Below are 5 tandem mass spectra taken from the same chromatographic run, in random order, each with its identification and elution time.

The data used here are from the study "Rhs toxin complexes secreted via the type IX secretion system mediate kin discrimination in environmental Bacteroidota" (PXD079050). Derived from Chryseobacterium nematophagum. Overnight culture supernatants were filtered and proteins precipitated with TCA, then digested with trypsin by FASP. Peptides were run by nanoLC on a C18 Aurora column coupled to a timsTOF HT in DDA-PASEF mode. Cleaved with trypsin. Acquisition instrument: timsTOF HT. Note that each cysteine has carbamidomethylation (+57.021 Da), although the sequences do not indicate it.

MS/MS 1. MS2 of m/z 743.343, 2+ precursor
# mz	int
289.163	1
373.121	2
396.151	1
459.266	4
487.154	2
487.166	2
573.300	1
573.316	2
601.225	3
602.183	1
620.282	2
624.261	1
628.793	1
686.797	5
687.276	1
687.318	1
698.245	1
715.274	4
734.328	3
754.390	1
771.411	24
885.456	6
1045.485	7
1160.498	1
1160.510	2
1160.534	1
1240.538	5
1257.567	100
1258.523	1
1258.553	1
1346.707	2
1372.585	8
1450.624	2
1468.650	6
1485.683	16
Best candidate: IDPN[Deamidated]CNPTNGINR
Confidence in the match: confident, 99%
Alternative assignments: none in contention
Identified fragments:
ion	m/z
y11+	1257.57
y7+	771.41
prec+	1485.68
y12+	1372.59
y9+	1045.49
y8+	885.46
y11-NH3+	1240.54
y12++	686.80
b6+	715.27
y4+	459.27
b5+	601.23
prec-H2O++	734.33
y10+	1160.51
y5+	573.32
y11-H2O++	620.28
internal PN[Deamidated]C	373.12
y7-NH3+	754.39
a6+	687.28
b6-NH3+	698.25
y2+	289.16
RT: 26.5 min

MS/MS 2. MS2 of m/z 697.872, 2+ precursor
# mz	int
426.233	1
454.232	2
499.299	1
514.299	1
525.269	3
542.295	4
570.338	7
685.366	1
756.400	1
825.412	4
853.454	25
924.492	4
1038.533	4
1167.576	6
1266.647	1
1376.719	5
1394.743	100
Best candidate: KVENAPADAPNIR
Confidence in the match: confident, 99%
Alternative assignments: none in contention
Identified fragments:
ion	m/z
prec+	1394.74
y8+	853.45
y5+	570.34
y11+	1167.58
b5+	542.30
b8+	825.41
y10+	1038.53
y9+	924.49
b5-NH3+	525.27
b4-NH3+	454.23
y12+	1266.65
y7+	756.40
a5+	514.30
y4+	499.30
y6+	685.37
RT: 23.0 min

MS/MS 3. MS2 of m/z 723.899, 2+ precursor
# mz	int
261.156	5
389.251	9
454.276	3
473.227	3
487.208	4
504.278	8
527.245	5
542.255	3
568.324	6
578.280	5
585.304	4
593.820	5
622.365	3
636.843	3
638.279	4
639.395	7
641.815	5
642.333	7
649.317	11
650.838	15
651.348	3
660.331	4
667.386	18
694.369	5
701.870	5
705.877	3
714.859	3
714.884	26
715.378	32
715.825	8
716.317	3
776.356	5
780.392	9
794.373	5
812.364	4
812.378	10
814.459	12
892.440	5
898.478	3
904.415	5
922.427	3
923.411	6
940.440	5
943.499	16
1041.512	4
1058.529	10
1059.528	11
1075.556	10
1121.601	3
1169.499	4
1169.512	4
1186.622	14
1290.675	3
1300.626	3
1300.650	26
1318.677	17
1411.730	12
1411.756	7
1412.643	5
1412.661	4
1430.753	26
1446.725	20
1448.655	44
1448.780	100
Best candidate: RPTVNVFEN[Deamidated]KNK
Confidence in the match: probable, 90%
Alternative assignments: none in contention
Identified fragments:
ion	m/z
prec-NH3++	715.38
b11+	1300.65
prec-H2O++	714.88
b6+	667.39
b8+	943.50
b11++	650.84
b10+	1186.62
b7+	814.46
b9+ isotope	1059.53
b9+	1058.53
y9-NH3+	1075.56
y6+	780.39
y3+	389.25
y4+	504.28
b11-NH3++	642.33
a6+	639.40
b5+	568.32
b10++	593.82
y2+	261.16
b10-NH3++	585.30
b9-NH3+	1041.51
y11+	1290.68
y11-H2O++	636.84
b4+	454.28
RT: 23.4 min

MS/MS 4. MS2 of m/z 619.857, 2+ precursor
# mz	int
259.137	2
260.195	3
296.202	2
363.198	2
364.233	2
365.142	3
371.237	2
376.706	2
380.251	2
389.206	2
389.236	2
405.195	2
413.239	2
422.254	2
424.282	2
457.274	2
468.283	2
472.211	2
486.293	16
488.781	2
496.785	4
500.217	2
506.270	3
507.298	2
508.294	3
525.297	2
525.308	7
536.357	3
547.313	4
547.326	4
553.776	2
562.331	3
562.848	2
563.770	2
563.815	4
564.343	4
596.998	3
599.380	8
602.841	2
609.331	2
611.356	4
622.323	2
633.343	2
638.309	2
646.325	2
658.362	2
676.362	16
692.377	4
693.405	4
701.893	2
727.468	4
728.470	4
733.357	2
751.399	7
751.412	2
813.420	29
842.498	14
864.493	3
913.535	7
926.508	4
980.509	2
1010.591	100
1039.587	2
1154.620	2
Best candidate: DIPADKIPELK
Confidence in the match: confident, 99%
Alternative assignments: none in contention
Identified fragments:
ion	m/z
y9+	1010.59
y4+	486.29
y7+	842.50
y5+	599.38
y8+	913.54
y9-H2O++	496.79
y6+	727.47
y2+	260.20
y10++	562.33
y8++	457.27
y7-NH3++	413.24
y3+	389.24
y6++	364.23
b6-H2O+	622.32
y4-H2O+	468.28
RT: 38.9 min

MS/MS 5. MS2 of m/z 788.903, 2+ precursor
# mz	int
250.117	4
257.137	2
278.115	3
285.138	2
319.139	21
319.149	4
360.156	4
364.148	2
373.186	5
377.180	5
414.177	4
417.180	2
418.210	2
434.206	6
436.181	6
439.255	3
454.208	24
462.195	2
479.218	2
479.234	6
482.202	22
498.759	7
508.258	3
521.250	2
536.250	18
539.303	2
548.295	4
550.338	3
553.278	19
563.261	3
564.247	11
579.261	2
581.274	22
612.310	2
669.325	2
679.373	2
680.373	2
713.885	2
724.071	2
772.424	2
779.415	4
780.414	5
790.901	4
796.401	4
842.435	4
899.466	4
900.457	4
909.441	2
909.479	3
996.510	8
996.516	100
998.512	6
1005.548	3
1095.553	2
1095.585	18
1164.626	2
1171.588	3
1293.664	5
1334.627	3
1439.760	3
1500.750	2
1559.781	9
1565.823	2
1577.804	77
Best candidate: GFNYVPGYEYVLR
Confidence in the match: confident, 99%
Alternative assignments: none in contention
Identified fragments:
ion	m/z
y8+	996.52
a4+	454.21
b5+	581.27
b4+	482.20
b3+	319.14
a5+	553.28
y9+	1095.59
b5-NH3+	564.25
y8++	498.76
internal NYV	377.18
y6+	842.44
y9++	548.30
y7+	899.47
internal NY-CO	250.12
b5-H2O+	563.26
internal NY	278.12
y4+	550.34
y5+	679.37
RT: 48.2 min